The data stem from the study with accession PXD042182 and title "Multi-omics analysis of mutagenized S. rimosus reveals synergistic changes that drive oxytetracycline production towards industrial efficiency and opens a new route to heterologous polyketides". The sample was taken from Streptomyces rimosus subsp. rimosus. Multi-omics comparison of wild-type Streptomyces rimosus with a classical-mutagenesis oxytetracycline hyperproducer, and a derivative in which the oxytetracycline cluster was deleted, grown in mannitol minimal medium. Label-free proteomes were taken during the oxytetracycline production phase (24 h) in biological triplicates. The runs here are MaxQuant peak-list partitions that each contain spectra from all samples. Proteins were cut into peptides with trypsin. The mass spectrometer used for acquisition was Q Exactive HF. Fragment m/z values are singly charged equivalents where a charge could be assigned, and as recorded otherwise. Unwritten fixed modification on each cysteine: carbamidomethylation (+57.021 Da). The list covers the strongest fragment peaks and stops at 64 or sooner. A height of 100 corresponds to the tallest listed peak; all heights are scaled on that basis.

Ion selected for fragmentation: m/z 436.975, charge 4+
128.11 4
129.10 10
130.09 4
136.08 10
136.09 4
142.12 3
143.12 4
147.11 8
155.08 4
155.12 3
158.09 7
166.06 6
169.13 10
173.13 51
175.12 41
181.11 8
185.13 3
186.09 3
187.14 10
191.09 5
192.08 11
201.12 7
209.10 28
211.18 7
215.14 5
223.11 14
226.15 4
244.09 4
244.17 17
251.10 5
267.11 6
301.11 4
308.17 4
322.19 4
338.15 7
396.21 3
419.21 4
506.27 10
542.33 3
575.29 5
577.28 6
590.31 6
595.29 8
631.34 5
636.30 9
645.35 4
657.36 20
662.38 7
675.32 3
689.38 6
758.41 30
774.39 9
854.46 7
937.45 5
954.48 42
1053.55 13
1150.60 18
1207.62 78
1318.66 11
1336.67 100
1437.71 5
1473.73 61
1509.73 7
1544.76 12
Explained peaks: y1 +R = 175.12, y4 +PYA = 506.27, y5 +R = 662.38, y8 +VYE = 1053.55, y9 +P = 1150.60, y10 +G = 1207.62, y12 +HE = 1473.73, y13 +A = 1544.76, b2 +TV = 201.12, b6 = 595.29, b8++ +PV = 396.21, b12 = 1336.67, y1-NH3 = 158.09, y5-NH3 = 645.35, y6-NH3 = 774.39, b12-H2O = 1318.66, a2 = 173.13, a3 = 244.17, internal GP = 155.08, internal AH-CO = 181.11, internal AH = 209.10, internal HE = 267.11, internal VAH = 308.17, internal AHE = 338.15, imm(Y) = 136.08
Leading candidate: TVAHEGPVYERPYAR
P(correct): 0.99
Modified residues: none
Chemical formula: C78H117N23O23
Calculated mass: 1743.8693 Da
Intensity explained: 63%
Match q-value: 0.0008
Protein's organism: Streptomyces rimosus
Precursor neutral mass: 1743.871 Da
Residues the ladder does not order: T1-V2, H4-E5, Y9-E10, Y13-A14